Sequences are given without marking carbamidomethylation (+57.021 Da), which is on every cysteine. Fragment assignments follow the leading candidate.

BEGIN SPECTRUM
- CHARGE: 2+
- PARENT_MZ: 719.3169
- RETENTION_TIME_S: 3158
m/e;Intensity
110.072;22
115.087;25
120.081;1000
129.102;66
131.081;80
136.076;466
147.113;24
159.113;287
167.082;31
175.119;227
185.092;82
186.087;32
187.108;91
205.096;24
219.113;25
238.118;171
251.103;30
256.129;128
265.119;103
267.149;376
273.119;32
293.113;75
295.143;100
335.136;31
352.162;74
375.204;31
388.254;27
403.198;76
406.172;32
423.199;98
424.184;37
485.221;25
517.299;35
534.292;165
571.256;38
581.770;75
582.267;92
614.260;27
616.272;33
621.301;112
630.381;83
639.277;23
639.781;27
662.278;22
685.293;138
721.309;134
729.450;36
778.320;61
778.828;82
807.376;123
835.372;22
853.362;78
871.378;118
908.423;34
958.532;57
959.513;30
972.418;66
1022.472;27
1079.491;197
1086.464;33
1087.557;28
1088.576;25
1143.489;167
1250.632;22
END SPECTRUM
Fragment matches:
immonium F 120.081
immonium Y 136.076
a2 267.149
y1 175.119
y9-CH4SO 1079.491
y9 1143.489
y5 685.293
y6-CH4SO 807.376
y6 871.378
y5-CH4SO 621.301
b2 295.143
y6-H2O 853.362
b3 352.162
y7 972.418
y7-CH4SO 908.423
y8 1086.464
GNT internal 273.119
y4 614.260
y8-CH4SO 1022.472
y3 485.221
FG internal 205.096
Possible identities: {"FFGNTWAEM(ox)YR": "99%"}
Formula: C67H88N16O18S
Calculated mass: 1436.6183 Da
Mass error: +0.6 ppm
Precursor neutral mass: 1436.619 Da

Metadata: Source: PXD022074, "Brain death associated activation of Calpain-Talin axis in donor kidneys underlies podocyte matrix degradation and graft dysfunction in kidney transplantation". The sample comes from Homo sapiens. Sample details: run type: fraction series; material: kidney cortex biopsy, pooled; fraction: gel slice 16. The digest was prepared with trypsin. Measurements were performed with Q Exactive HF as the instrument.